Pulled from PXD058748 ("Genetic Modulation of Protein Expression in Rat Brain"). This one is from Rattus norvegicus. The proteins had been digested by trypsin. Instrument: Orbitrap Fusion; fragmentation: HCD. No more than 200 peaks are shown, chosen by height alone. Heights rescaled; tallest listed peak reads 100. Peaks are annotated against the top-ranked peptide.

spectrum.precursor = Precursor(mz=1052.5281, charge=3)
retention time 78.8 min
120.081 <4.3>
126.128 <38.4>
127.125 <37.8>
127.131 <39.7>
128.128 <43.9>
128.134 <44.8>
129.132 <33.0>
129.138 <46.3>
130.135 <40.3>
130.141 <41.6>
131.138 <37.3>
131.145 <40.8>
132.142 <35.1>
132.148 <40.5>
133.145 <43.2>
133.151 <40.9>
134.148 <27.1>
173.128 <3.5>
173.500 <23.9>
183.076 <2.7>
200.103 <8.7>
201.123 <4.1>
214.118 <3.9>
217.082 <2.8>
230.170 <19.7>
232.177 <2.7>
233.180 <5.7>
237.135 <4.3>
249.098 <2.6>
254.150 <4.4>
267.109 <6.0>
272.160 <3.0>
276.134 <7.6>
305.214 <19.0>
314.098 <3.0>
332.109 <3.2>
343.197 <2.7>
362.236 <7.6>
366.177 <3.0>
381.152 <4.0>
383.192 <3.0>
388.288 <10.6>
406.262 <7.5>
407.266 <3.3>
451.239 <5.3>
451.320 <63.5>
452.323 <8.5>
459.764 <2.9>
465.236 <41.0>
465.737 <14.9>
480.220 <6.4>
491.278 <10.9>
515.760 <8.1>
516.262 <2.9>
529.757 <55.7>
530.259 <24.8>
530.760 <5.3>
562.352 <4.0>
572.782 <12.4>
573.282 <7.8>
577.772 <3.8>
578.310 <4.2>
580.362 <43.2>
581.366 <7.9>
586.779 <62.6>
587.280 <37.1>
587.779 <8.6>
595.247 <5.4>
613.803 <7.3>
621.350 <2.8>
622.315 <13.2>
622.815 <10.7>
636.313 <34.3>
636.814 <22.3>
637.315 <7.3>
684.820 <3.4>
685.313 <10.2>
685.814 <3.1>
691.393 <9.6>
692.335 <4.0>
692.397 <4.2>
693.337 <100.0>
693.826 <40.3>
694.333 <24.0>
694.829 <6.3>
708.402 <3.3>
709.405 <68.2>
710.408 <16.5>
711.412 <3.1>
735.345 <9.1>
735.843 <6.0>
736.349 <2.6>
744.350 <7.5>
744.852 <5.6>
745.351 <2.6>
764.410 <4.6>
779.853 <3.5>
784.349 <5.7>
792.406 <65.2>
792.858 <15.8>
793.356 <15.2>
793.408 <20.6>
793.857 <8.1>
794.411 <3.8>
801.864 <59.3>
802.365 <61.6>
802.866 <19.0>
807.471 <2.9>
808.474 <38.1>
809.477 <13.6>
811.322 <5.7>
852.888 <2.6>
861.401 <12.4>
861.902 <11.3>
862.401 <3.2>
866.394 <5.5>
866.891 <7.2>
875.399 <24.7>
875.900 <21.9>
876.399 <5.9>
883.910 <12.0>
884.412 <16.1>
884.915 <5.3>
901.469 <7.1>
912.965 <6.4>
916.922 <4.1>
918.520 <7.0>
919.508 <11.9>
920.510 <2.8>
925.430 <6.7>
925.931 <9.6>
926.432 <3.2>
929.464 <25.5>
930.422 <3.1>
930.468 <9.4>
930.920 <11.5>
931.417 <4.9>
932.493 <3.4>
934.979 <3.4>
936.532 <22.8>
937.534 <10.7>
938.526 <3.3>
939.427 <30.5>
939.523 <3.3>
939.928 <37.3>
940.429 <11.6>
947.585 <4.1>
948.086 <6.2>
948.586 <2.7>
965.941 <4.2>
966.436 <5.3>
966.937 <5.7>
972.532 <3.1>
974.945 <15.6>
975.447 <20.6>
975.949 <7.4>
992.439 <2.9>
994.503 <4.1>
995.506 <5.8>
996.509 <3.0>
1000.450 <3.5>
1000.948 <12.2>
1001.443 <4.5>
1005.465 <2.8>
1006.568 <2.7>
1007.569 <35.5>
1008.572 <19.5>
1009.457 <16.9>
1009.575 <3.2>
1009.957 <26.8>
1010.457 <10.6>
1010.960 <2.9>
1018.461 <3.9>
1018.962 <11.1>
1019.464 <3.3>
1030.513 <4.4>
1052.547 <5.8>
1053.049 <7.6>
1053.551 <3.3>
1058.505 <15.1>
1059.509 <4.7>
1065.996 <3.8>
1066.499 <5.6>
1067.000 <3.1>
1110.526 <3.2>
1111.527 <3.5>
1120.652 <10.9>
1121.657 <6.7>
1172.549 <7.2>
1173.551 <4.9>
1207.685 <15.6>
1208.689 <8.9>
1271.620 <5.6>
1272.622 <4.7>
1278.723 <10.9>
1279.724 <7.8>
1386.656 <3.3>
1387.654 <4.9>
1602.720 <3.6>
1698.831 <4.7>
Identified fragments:
693.337  b4
709.405  y3
792.406  b5
451.320  y1
586.779  b8++
802.365  b12++ M+1
801.864  b12++
529.757  b7++
129.138  tag reporter
128.134  tag reporter
128.128  tag reporter
133.145  tag reporter
580.362  y2
130.141  tag reporter
465.236  b6++
133.151  tag reporter
131.145  tag reporter
132.148  tag reporter
693.826  b10++
130.135  tag reporter
127.131  tag reporter
126.128  tag reporter
808.474  y4
127.125  tag reporter
939.928  b14++ M+1
131.138  tag reporter
587.280  b8++ M+1
1007.569  y6
132.142  tag reporter
636.313  b9++
129.132  tag reporter
939.427  b14++
134.148  tag reporter
1009.957  b16-NH3++
929.464  b6
530.259  b7++ M+1
875.399  b13++
694.333  b10++ M+1
936.532  y5
636.814  b9++ M+1
875.900  b13++ M+1
793.408  b5 M+1
975.447  b15++ M+1
1008.572  y6 M+1
305.214  intact tag
802.866  b12++ M+2
1009.457  b16-H2O++
710.408  y3 M+1
792.858  b12-H2O++
1207.685  y8
974.945  b15++
793.356  b12-H2O++ M+1
1058.505  b7
465.737  b6++ M+1
809.477  y4 M+1
919.508  y5-NH3
940.429  b14++ M+2
930.920  b14-NH3++
491.278  b2
1120.652  y7
1278.723  y9
937.534  y5 M+1
1010.457  b16-NH3++ M+1
685.313  b10-NH3++
691.393  y3-H2O
930.468  b6 M+1
735.345  b11-H2O++
1208.689  y8 M+1
200.103  internal QA
587.779  b8++ M+2
452.323  y1 M+1
793.857  b12-H2O++ M+2
581.366  y2 M+1
1279.724  y9 M+1
276.134  internal FQ
362.236  b1
744.350  b11++
975.949  b15++ M+2
637.315  b9++ M+2
1172.549  b8
866.891  b13-NH3++
901.469  a6
918.520  y5-H2O
1121.657  y7 M+1
480.220  internal VHEN
694.829  b10++ M+2
267.109  internal HE
735.843  b11-H2O++ M+1
876.399  b13++ M+2
966.937  b15-H2O++ M+2
1066.499  b17-NH3++
744.852  b11++ M+1
1271.620  b9
866.394  b13-H2O++
966.436  b15-H2O++ M+1
530.760  b7++ M+2
1173.551  b8 M+1
931.417  b14-NH3++ M+1
1387.654  b10 M+1
1272.622  b9 M+1
1059.509  b7 M+1
764.410  a5
254.150  internal ASL-H2O
1030.513  a7
237.135  internal VH
120.081  F immonium
692.397  y3-H2O M+1
578.310  b3
965.941  b15-H2O++
201.123  internal SL
562.352  y2-H2O
381.152  internal HEN
214.118  internal NV
1018.461  b16++
1065.996  b17-H2O++
577.772  b8-H2O++
794.411  b5 M+2
1602.720  b12
173.128  internal SL-CO
684.820  b10-H2O++
1386.656  b10
332.109  internal ESD
1110.526  b18++
1009.575  y6 M+2
685.814  b10-NH3++ M+1
1067.000  b17-NH3++ M+1
711.412  y3 M+2
930.422  b14-H2O++
272.160  internal ASL
314.098  internal ESD-H2O
366.177  internal VHE
1010.960  b16-NH3++ M+2
459.764  y5-H2O++
920.510  y5-NH3 M+1
217.082  internal ES
343.197  internal ASLA
249.098  internal HE-H2O
736.349  b11-H2O++ M+2
745.351  b11++ M+2
Rank 1: [+304.2071]-GESDVHENVDTDFQASLAQVEEK[+304.2071] (90%)
Modified residues: a TMTpro tag on the N-terminus and a TMTpro tag on K23
Chemical formula: C122[13C]14H213N31[15N]4O50
Monoisotopic mass: 3154.5552 Da
Precursor mass error: +2.3 ppm
Explained intensity: 86%
Bonds covered: 22 of 22
Stretches of unproven order: none